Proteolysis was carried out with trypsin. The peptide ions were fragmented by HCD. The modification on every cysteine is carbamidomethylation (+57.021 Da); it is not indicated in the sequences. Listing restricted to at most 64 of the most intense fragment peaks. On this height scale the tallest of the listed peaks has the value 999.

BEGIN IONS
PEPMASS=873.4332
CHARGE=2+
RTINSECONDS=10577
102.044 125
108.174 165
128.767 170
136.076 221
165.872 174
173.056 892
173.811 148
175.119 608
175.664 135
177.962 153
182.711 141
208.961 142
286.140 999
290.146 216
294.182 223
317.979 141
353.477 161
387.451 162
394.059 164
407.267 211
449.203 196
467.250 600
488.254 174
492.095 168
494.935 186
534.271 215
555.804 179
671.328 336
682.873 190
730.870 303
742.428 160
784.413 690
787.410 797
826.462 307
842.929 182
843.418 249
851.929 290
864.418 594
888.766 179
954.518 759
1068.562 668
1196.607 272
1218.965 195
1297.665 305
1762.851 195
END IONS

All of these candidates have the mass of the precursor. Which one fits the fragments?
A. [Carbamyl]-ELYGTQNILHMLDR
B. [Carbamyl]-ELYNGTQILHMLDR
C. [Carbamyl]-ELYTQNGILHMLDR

[Carbamyl]-ELYTQNGILHMLDR, choice C. b and y ions matched to peaks: 11 for A, 11 for B and 13 for C.

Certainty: secure
Peak annotations: 136.076: immonium Y | 173.056: b1+ | 175.119: y1+ | 286.140: b2+ | 290.146: y2+ | 449.203: b3+ | 534.271: y4+ | 671.328: y5+ | 730.870: y12++ | 784.413: y6+ | 787.410: y13++ | 954.518: y8+ | 1068.562: y9+ | 1297.665: y11+